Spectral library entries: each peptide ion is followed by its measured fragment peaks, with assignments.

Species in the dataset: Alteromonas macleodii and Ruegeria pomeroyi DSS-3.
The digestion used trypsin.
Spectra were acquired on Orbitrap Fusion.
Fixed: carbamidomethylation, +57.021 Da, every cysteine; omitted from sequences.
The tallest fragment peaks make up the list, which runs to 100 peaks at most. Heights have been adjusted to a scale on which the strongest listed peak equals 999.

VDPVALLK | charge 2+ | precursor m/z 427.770
157.11 31
157.13 197
158.09 68
159.09 48
166.09 288
169.10 635
169.13 703
171.08 35
171.11 82
173.13 62
175.12 571
177.10 711
183.11 38
183.15 55
185.13 226
185.16 87
186.12 36
187.11 895 a2
189.09 46
191.12 70
197.13 438
201.12 147
204.14 37
205.10 229
211.14 48
215.10 633 b2
215.14 61
223.11 399
227.18 40
242.18 57 y2-H2O
243.13 42
253.09 169
260.20 401 y2
262.15 47
268.16 866 int(PVA)
271.17 54
281.06 41
284.20 151 int(VAL)
288.20 150
312.15 62 b3
320.72 962 y6++
353.25 376
367.13 52
371.23 56
373.28 250 y3
380.16 44
381.25 832 int(PVAL)
383.19 145 int(DPVA)
387.27 200
409.19 72
444.32 769 y4
459.27 72
466.34 163
494.33 199 int(PVALL)
496.27 77
502.30 423
543.38 379 y5
548.28 66
566.29 177
601.36 132
640.44 999 y6
755.46 170 y7
Est. probability: 0.99

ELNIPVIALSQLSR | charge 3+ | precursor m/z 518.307
157.13 224
158.09 67 y1-NH3
159.08 221
166.09 184
167.06 130
169.13 301
175.12 517 y1
185.13 149
187.07 202
197.13 470
200.14 64
201.12 56
215.14 131 a2
216.10 51
219.15 171
225.12 140 b2-H2O
228.13 144
233.17 49
237.12 32
243.13 33 b2
248.16 48
259.11 34
262.15 124 y2
299.06 457
305.16 78
310.21 131 int(IPV)
322.19 398
339.16 351 b3-H2O
344.98 61
346.14 56
357.18 223 b3
359.03 41
374.13 155
375.24 131 y3
381.25 46 int(PVIA)
415.04 150
424.25 122 int(NIPV)
427.20 52
435.27 610
436.27 46
442.27 72 a4
445.21 133
452.25 51 b4-H2O
470.26 133 b4
473.21 43
495.83 220
503.29 219 y4
545.32 76
546.11 47
546.30 222
563.33 999
567.31 41 b5
590.33 637 y5
605.31 43
647.32 47
662.40 164
666.38 75 b6
686.26 62
703.41 341 y6
771.35 162
774.44 423 y7
778.36 70
842.38 65
849.39 233
887.53 207 y8
Est. probability: 0.99